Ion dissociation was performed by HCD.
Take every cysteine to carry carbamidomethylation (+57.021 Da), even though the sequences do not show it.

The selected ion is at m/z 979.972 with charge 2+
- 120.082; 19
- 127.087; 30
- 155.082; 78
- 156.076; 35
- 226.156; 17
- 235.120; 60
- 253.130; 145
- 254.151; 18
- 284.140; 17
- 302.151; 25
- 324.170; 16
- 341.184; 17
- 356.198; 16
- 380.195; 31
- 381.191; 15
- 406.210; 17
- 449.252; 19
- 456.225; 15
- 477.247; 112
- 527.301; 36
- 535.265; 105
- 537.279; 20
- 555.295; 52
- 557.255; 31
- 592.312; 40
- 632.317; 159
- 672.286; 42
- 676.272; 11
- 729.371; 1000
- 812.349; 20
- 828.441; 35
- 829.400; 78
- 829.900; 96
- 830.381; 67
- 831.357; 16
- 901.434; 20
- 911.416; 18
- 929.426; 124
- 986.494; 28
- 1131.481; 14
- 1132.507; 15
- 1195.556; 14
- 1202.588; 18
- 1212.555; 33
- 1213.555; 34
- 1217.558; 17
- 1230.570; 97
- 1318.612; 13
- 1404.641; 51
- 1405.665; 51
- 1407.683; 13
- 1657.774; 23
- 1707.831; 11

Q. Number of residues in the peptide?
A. Its length is 21 residues.

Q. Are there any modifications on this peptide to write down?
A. Nope.

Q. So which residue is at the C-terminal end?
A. Histidine (H)

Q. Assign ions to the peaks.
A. 156.08 = y1, 253.13 = y2, 324.17 = y3, 381.19 = y4, 535.27 = y6, 632.32 = y7, 729.37 = y8, 828.44 = y9, 1404.64 = y15, 1657.77 = y18, 829.40 = y18^2+, 155.08 = b2, 302.15 = b3, 456.23 = b5, 555.30 = b6, 1230.57 = b13, 235.12 = y2-H2O, 284.14 = b3-H2O, 537.28 = b6-H2O, 1212.56 = b13-H2O, 127.09 = a2, 527.30 = a6, 254.15 = int PGV, 341.18 = int PGVS, 380.20 = int PPGGA, 406.21 = int PPPGG, 477.25 = int PPPGGA, 557.26 = int PGVSTD, 120.08 = imm. F, 829.90 = y18^2+ 13C, 1213.56 = b13-H2O 13C

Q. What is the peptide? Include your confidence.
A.
1. GPFPGVSTDDSAVPPPGGAPH - high

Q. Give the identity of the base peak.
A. m/z 729.371: y8, the last 8 residues (PPPGGAPH), charge 1+.

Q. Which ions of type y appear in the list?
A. y1, y2, y3, y4, y6, y7, y8, y9, y15 and y18.

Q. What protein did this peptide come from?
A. E3 ubiquitin-protein ligase ZNRF1 (ZNRF1, Q8ND25), residues 13 to 33.